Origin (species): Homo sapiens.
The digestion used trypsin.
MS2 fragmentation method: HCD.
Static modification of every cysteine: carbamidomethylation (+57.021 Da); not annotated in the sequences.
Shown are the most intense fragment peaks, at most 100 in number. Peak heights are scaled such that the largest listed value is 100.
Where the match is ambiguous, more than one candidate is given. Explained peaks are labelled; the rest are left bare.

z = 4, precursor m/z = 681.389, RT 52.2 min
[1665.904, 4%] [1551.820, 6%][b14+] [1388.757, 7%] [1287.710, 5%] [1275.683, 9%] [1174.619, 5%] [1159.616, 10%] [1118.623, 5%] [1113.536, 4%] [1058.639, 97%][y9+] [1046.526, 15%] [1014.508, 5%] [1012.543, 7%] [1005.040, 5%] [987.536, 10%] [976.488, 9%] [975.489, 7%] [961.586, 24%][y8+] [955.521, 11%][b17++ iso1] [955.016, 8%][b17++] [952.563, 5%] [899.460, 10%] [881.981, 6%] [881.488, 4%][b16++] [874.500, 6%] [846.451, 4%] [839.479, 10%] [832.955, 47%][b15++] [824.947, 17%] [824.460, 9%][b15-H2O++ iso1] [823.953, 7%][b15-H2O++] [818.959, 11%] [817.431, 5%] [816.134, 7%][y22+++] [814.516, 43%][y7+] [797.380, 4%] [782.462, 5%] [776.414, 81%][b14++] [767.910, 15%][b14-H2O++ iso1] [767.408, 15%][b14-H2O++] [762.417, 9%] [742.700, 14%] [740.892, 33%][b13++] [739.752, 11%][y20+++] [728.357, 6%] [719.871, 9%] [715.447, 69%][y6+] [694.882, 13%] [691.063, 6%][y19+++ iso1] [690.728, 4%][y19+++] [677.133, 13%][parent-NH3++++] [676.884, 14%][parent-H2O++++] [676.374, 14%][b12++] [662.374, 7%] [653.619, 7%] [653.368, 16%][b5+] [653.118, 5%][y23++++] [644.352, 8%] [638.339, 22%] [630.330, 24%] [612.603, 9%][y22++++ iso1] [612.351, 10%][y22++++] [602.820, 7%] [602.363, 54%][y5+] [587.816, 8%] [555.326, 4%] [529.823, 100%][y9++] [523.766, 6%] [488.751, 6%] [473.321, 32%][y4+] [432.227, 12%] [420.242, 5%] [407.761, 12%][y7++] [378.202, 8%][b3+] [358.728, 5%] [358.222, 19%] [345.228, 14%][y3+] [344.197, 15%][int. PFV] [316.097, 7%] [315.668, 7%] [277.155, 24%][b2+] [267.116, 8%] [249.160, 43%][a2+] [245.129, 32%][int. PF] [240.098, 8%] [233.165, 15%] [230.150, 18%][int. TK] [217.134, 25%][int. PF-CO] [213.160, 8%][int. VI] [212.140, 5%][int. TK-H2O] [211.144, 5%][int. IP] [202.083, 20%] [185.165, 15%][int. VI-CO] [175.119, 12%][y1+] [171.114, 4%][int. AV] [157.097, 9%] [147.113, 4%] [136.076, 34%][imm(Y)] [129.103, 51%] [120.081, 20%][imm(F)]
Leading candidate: LYTKFSARPSSIEAIPFVIEKAVR (prob. 0.99)
Mods: none | Theoretical neutral mass: 2721.5218 Da | Cleavages seen: 16 of 23 | Source protein: 2-hydroxyacyl-CoA lyase 1 (HACL1, Q9UJ83) | Position in protein: 133-156 | Protein's organism: Homo sapiens | Neutral mass: 2721.527 Da